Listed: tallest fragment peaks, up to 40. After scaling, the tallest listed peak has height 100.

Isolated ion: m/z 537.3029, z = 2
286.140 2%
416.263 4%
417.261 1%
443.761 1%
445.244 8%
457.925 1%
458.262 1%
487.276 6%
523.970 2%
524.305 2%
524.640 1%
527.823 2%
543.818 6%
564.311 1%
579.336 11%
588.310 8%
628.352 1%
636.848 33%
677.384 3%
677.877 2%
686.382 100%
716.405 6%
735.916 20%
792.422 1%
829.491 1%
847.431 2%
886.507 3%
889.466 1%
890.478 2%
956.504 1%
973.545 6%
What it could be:
  LLSDLLPM[+15.9949]R (prob. 35%)
  WVAASAKSPR at M+1 (prob. 5%)
Measured neutral mass: 1072.591 Da
Marked peaks for the first candidate:
286.140 2% unknown
416.263 4% unknown
417.261 1% unknown
443.761 1% unknown
445.244 8% unknown
457.925 1% unknown
458.262 1% unknown
487.276 6% unknown
523.970 2% unknown
524.305 2% b5-H2O+
524.640 1% unknown
527.823 2% unknown
543.818 6% unknown
564.311 1% unknown
579.336 11% unknown
588.310 8% unknown
628.352 1% y5-NH3+
636.848 33% unknown
677.384 3% unknown
677.877 2% unknown
686.382 100% unknown
716.405 6% unknown
735.916 20% unknown
792.422 1% unknown
829.491 1% unknown
847.431 2% y7+
886.507 3% unknown
889.466 1% unknown
890.478 2% unknown
956.504 1% unknown
973.545 6% unknown

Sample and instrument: This one is from Bos taurus. The study examines the gut microbiome of a herd of rewilded cattle foraging on forest plants, grasses and seaweeds, using metagenomics, metaproteomics and plant DNA sequencing. Faecal samples from one collection period were analysed by metaproteomics to see which forages are digested and how microbial functions look. Experimental condition: material: feces; setting: rewilded free-ranging herd, forest and coastal foraging; extract: microbial cell protein, in-gel tryptic digest. Digested with trypsin. The data come from timsTOF Pro.